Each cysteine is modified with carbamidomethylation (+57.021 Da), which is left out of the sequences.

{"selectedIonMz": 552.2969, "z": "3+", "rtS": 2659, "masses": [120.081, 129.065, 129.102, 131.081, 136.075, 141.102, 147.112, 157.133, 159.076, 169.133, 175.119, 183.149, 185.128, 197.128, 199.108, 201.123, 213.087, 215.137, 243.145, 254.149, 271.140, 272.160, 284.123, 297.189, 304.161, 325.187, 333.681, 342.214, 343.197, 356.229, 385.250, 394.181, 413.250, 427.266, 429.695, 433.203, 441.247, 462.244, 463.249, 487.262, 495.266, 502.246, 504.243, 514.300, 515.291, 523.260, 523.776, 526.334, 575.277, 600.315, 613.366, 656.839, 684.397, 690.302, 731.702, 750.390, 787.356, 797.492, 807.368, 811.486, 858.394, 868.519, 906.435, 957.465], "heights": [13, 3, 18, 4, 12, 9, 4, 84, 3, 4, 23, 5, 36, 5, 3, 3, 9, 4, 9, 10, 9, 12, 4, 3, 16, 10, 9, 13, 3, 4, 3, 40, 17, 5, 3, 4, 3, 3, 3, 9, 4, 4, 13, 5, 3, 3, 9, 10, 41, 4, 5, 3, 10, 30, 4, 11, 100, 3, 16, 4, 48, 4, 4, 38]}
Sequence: ALSALK(gg)VAPDAAEER [confident]
Modified residues: a diglycine remnant of ubiquitin on K6
Elemental formula: C70H119N21O25
Calculated monoisotopic mass: 1653.8686 Da
Matched intensity: 74%
From protein: Nucleolar protein 9 (Nop9, Q8BMC4)
Protein positions: 68-82
Protein's organism: Mus musculus
Neutral mass: 1653.869 Da
Order not shown by the fragments: A1-L2, L5-K6
What each peak is: 175.12: y1 +R, 304.16: y2 +E, 433.20: y3 +E, 504.24: y4 +A, 575.28: y5 +A, 690.30: y6 +D, 787.36: y7 +P, 394.18: y7²⁺, 858.39: y8 +A, 429.70: y8²⁺, 957.47: y9 +V, 656.84: y11²⁺ +LK(gg), 185.13: b2 +AL, 272.16: b3 +S, 343.20: b4 +A, 797.49: b7 +LK(gg)V, 868.52: b8 +A, 254.15: b3-H2O, 325.19: b4-H2O, 157.13: a2, 131.08: int(SA-CO), 159.08: int(SA), 201.12: int(LS), 213.09: int(PD), 284.12: int(APD), 342.21: int(K(gg)V), 356.23: int(LK(gg)), 413.25: int(K(gg)VA), 427.27: int(ALK(gg)), 514.30: int(SALK(gg)), 526.33: int(ALK(gg)V)

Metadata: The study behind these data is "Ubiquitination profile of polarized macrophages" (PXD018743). This one is from Mus musculus. The sample: material: macrophages; treatment: lipopolysaccharide; extract: K-ε-GG ubiquitin remnant peptide enrichment. Protease for the digest: trypsin. Fragment spectra were generated by HCD and measured on Q Exactive.